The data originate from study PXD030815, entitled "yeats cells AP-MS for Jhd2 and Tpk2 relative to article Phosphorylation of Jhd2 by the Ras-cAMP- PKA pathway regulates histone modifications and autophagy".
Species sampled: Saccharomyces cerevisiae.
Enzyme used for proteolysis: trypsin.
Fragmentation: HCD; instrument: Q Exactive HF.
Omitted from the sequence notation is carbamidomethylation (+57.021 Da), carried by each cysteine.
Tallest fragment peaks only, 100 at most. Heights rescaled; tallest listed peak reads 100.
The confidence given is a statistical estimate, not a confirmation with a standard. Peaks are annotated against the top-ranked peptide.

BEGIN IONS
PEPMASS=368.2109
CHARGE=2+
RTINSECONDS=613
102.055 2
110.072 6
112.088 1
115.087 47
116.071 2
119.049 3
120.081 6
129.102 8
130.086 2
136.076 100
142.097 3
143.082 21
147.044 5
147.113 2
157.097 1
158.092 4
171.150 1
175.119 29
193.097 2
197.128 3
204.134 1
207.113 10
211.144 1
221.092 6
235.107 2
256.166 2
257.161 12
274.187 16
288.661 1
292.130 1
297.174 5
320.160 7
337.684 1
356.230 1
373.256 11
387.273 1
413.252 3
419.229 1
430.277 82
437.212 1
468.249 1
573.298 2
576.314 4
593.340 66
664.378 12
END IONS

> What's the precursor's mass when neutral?
M = (m/z − 1.00728) × 2 = 734.407 Da.

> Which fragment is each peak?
{"175.12": "y1 +R", "274.19": "y2 +V", "373.26": "y3 +V", "430.28": "y4 +G", "593.34": "y5 +Y", "297.17": "y5^2+", "664.38": "y6 +A", "143.08": "b2 +AA", "158.09": "y1-NH3", "257.16": "y2-NH3", "356.23": "y3-NH3", "413.25": "y4-NH3", "576.31": "y5-NH3", "288.66": "y5-NH3^2+", "115.09": "a2", "129.10": "int GV-CO", "157.10": "int GV", "193.10": "int YG-CO", "207.11": "int AY-CO", "221.09": "int YG", "235.11": "int AY", "256.17": "int GVV", "292.13": "int AYG", "320.16": "int YGV", "419.23": "int YGVV", "112.09": "immonium R-NH3", "136.08": "immonium Y"}

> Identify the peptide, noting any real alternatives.
AAYGVVR (near certain, 99%)

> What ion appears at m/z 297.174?
The signal at m/z 297.174 is annotated y5^2+: the last 5 residues (YGVVR), charge 2+.

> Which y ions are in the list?
y1, y2, y3, y4, y5 and y6.

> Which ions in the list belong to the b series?
b2.